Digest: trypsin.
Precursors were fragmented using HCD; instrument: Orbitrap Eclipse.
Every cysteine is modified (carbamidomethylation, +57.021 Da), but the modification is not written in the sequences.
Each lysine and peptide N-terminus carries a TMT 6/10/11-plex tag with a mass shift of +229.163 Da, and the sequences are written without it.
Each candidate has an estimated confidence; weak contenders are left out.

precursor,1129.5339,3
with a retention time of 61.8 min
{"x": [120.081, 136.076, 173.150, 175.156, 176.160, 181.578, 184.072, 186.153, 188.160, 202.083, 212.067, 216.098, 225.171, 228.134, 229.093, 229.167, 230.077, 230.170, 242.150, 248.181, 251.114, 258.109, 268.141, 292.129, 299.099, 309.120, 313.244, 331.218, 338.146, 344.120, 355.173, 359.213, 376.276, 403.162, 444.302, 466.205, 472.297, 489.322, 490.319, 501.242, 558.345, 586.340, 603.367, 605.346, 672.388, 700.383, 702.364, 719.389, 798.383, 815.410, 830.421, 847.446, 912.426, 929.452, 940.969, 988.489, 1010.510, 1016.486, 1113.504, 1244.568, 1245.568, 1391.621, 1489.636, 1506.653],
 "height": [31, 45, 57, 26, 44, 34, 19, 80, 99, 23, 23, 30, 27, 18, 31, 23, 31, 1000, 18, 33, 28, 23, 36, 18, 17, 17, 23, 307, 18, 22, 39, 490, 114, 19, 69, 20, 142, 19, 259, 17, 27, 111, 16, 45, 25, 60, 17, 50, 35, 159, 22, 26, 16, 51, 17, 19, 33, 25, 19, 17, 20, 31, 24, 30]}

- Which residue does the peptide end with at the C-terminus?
  Lysine (K).

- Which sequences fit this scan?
  ELNNDNSNNFDESQRIQEYQNDNK
How sure: 0.99

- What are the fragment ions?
  376.276: y1+, 490.319: y2+, 605.346: y3+, 719.389: y4+, 847.446: y5+, 1010.510: y6+, 940.969: y13++, 359.213: b1+, 472.297: b2+, 586.340: b3+, 700.383: b4+, 815.410: b5+, 929.452: b6+, 1016.486: b7+, 1244.568: b9+, 1506.653: b11+, 702.364: y4-NH3+, 830.421: y5-NH3+, 798.383: b5-NH3+, 912.426: b6-NH3+, 1113.504: b8-NH3+, 1489.636: b11-NH3+, 331.218: a1+, 444.302: a2+, 558.345: a3+, 672.388: a4+, 988.489: a7+, 184.072: int(NS-H2O), 202.083: int(NS), 216.098: int(SQ), 228.134: int(LN), 229.093: int(NN), 230.077: int(ND), 242.150: int(IQ), 258.109: int(QE), 292.129: int(YQ), 344.120: int(NND), 501.242: int(ESQR), 120.081: imm. F, 136.076: imm. Y, 230.170: intact tag, 1245.568: b9+ isotope

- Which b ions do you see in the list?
  b1, b2, b3, b4, b5, b6, b7, b9 and b11.

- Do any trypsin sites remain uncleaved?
  The missed-cleavage count is 1, with no cut after R15.

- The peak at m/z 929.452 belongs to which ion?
  That peak, m/z 929.452, is b6+: the first 6 residues (ELNNDN), charge 1+.

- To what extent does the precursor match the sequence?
  The computed m/z is 1129.5344; the error is therefore -0.4 ppm.